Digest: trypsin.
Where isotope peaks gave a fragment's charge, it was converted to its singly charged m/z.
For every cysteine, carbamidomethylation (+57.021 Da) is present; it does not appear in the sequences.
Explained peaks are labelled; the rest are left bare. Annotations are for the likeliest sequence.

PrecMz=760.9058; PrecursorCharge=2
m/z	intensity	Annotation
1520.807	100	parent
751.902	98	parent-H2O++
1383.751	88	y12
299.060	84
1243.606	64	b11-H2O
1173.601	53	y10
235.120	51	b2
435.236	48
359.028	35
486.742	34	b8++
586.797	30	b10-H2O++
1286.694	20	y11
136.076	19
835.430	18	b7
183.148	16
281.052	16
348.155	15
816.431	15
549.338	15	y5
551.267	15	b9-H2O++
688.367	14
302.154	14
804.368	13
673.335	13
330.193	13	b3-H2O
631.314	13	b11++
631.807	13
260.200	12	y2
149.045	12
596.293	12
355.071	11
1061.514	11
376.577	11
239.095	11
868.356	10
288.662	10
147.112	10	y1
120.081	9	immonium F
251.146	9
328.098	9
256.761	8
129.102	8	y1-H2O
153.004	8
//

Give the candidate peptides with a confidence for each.
HPIDCVIHFAALK
Certainty: 99%
Runners-up: n/a